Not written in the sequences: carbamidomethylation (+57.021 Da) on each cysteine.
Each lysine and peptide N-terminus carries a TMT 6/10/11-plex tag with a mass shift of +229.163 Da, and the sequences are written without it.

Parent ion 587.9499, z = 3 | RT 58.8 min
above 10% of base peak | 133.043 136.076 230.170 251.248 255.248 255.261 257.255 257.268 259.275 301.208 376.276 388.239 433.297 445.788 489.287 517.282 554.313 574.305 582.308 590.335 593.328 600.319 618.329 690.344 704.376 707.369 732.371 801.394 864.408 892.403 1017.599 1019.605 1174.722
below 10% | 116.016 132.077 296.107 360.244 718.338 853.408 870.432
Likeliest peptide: ASETNCYNCGK
Est. probability: 99%
Close rivals: -
Calculated monoisotopic mass: 1760.8228 Da | Error: +2.9 ppm | Explained intensity: 63% | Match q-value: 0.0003 | Source protein: CCHC-type zinc finger, nucleic acid binding protein a (A0A3Q2GIR4) | Precursor neutral mass: 1760.828 Da
Interpreted peaks:
  133.043 immonium C(cam)
  136.076 immonium Y
  230.170 tag ion
  301.208 b1+
  360.244 a2+
  376.276 y1+
  388.239 b2+
  433.297 y2+
  489.287 a3+
  517.282 b3+
  590.335 a4+
  593.328 y3+
  600.319 b4-H2O+
  618.329 b4+
  690.344 y4-NH3+
  704.376 a5+
  707.369 y4+
  732.371 b5+
  853.408 y5-NH3+
  864.408 a6+
  870.432 y5+
  892.403 b6+

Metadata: Sample species: Cyprinodon variegatus. Recorded for this sample: run type: fraction series; material: liver; sex: male; TMT mix: 5 ethinyl estradiol 100 ng/L pools and 5 solvent control (DMSO) pools; time: 7 days exposure. The proteins were cleaved with trypsin. The experiment used LTQ Orbitrap Elite as its mass spectrometer.